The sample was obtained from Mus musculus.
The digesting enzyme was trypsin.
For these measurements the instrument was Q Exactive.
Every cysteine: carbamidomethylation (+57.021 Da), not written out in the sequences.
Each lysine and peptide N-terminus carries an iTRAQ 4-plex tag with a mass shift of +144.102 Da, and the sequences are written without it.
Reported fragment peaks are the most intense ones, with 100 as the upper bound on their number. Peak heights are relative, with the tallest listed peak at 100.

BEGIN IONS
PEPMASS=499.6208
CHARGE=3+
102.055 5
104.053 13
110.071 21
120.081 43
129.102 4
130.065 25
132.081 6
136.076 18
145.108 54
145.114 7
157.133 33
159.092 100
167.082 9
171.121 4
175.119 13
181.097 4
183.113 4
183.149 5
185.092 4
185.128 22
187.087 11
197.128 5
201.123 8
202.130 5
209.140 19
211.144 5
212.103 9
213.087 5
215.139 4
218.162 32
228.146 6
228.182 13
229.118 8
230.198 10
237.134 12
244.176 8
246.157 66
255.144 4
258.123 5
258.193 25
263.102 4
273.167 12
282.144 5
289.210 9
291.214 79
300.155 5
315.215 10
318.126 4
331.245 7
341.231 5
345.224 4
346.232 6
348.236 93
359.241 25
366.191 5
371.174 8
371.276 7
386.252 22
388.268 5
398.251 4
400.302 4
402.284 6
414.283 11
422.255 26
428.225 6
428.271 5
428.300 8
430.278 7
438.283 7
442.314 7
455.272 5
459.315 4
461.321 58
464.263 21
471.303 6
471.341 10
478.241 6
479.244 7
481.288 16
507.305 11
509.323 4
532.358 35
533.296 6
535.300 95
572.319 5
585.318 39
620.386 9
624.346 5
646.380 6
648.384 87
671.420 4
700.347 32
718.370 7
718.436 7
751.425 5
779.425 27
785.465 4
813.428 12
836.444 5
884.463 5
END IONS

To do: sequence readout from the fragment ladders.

The neutral mass is 1495.841 Da for the 3+ precursor at m/z 499.6208.

y series (read from the C-terminus; start 19.018, water plus a proton):
y1 291.214: +272.196 = K(+144.10)
y2 348.236: +57.022 = G
y3 461.321: +113.085 = L/I
y4 532.358: +71.037 = A
y5 718.436: +186.078 = W
Spacing between the final y ion and MH+: 778.41 = an unread stretch

From the N-terminus, the b series, with one proton (1.007) as its origin:
b1 244.176: +243.169 = V with the terminal +144.10
b3 464.263: +220.087 = a gap that could be G + Y
b4 535.300: +71.037 = A
b5 648.384: +113.084 = L/I
b6 779.425: +131.041 = M

Result: V[220.087]ALMWALGK, incomplete where a mass is shown. Read L as L or I.

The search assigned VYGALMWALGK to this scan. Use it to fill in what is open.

220.087 = YG (calculated 220.085)
The peptide's calculated mass is 1495.846 Da.

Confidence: confident
Assignments:
- 104.05: imm. M
- 136.08: imm. Y
- 145.11: tag ion
- 157.13: internal-AL-CO
- 159.09: imm. W
- 185.13: internal-AL
- 244.18: b1
- 258.12: internal-WA
- 291.21: y1
- 318.13: internal-MW
- 348.24: y2
- 461.32: y3
- 464.26: b3
- 507.31: a4
- 532.36: y4
- 535.30: b4
- 620.39: a5
- 648.38: b5
- 718.44: y5
- 751.43: a6
- 779.43: b6